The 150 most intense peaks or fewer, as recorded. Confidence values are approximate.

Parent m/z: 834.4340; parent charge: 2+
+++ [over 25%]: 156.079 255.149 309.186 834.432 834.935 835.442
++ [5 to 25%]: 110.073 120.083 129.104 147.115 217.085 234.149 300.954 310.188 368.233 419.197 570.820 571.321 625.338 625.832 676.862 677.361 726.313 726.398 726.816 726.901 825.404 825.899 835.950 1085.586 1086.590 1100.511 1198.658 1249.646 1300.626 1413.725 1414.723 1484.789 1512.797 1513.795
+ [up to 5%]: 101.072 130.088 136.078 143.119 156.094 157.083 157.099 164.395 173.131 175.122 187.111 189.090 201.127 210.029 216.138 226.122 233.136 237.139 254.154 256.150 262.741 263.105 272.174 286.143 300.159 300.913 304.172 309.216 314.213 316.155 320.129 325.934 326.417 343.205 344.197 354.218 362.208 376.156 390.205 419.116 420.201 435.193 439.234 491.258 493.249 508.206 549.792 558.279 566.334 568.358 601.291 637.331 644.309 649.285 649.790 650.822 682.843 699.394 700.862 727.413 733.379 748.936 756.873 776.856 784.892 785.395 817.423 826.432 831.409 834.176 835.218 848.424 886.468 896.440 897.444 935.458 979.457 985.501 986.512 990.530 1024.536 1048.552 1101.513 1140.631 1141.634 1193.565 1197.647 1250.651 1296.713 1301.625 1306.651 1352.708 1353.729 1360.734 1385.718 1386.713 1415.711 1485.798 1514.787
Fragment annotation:
120.083 → imm F
625.338 → y10²⁺
825.404 → precursor-H2O²⁺
825.899 → precursor-H2O²⁺ iso1
419.197 → b4
1249.646 → y10
129.104 → a2
234.149 → y2
147.115 → y1
785.395 → y13²⁺ iso1
136.078 → imm Y
1250.651 → y10 iso1
491.258 → y4
733.379 → y6
784.892 → y13²⁺
896.440 → y7
420.201 → b4 iso1
897.444 → y7 iso1
1024.536 → y8
1048.552 → b9
216.138 → y2-H2O
682.843 → y11²⁺
101.072 → imm Q
1306.651 → b11
644.309 → b6
935.458 → b8
362.208 → y3
304.172 → b3
344.197 → y3-H2O
130.088 → y1-NH3
Suggested sequence: VGFDPQKYIEEQSK 0.99
Chemical formula: C75H114N18O25 | Precursor mass error: +19.9 ppm | Intensity explained: 15% | Backbone bonds with an ion: 11 of 13 | Protein: DUF1846 domain-containing protein (BTBSAS_50129, A0A1D2LNM7) | Position in protein: 4-17 | Species: Brochothrix thermosphacta

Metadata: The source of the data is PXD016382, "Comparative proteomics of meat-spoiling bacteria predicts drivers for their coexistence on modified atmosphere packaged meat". Sample conditions: material: bacterial cells; medium: meat simulation medium; time: exponential growth phase. Digestion was done with trypsin. Data were collected with HCD fragmentation on Q Exactive HF-X.